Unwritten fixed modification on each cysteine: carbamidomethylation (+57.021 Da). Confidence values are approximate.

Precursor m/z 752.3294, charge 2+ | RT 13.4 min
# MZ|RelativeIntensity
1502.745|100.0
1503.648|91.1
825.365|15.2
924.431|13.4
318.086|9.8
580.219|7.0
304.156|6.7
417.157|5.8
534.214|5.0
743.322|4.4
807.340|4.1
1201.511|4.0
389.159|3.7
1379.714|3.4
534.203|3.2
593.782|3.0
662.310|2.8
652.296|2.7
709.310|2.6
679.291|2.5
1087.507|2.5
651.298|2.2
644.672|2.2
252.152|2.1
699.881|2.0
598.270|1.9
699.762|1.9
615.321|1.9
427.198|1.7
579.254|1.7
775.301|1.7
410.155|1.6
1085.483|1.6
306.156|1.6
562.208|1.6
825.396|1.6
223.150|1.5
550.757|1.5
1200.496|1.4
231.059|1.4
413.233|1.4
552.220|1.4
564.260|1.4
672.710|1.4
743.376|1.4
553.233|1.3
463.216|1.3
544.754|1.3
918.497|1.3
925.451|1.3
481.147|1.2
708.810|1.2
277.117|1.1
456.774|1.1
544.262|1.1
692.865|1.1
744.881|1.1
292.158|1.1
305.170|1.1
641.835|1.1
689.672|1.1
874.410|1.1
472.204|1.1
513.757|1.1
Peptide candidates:
  SDDVYVYKDDER (high)
Monoisotopic mass: 1502.6525 Da; Explained intensity: 51%; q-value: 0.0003; Observed mass: 1502.644 Da; Termini: one end was not made by the enzyme
Ion assignments: 304.156 (y2 +ER), 534.214 (y4 +DD), 662.310 (y5 +K), 825.365 (y6 +Y), 924.431 (y7 +V), 1087.507 (y8 +Y), 544.262 (y8^2), 593.782 (y9^2 +V), 651.298 (y10^2 +D), 708.810 (y11^2 +D), 318.086 (b3 +SDD), 417.157 (b4 +V), 580.219 (b5 +Y), 679.291 (b6 +V), 1085.483 (b9 +YKD), 1200.496 (b10 +D), 807.340 (y6-18), 562.208 (b5-18), 743.322 (p-18^2), 1503.648 (p)

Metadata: Digestion protease: trypsin.